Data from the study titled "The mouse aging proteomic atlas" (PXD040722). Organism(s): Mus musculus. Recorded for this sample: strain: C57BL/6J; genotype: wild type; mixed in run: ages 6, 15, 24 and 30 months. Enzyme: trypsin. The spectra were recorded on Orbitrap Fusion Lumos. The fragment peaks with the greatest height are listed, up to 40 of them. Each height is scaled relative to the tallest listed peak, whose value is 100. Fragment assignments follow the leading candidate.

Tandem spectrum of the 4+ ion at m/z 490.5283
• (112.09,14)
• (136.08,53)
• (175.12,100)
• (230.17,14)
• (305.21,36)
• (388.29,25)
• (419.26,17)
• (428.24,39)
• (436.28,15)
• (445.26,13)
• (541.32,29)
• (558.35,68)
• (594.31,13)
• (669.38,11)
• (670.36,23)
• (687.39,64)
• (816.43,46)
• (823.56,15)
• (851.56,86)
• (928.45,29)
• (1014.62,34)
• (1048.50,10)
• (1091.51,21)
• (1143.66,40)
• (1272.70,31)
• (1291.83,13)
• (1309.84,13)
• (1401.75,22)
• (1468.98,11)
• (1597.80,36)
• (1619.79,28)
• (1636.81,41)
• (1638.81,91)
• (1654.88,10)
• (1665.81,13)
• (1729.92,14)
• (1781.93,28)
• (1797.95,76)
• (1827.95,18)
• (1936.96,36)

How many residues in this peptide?
10 residues in total.

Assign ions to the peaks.
m/z 175.12: y1
m/z 445.26: y3
m/z 558.35: y4
m/z 687.39: y5
m/z 816.43: y6
m/z 419.26: b1
m/z 851.56: b2
m/z 1014.62: b3
m/z 1143.66: b4
m/z 1272.70: b5
m/z 1401.75: b6
m/z 428.24: y3-NH3
m/z 541.32: y4-NH3
m/z 669.38: y5-H2O
m/z 670.36: y5-NH3
m/z 928.45: y7-NH3
m/z 1091.51: y8-NH3
m/z 823.56: a2
m/z 112.09: R-NH3 immonium
m/z 136.08: Y immonium
m/z 305.21: intact tag

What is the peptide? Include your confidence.
- [TMTpro]-NK[TMTpro]YEEEINRR: confident

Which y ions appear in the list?
y1, y3, y4, y5 and y6.

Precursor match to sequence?
Theoretical m/z 490.5280; mass error +0.5 ppm.

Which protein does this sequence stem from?
Keratin, type II cytoskeletal 7 (Krt7, Q9DCV7), residues 172 to 181.

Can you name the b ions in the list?
b1, b2, b3, b4, b5 and b6.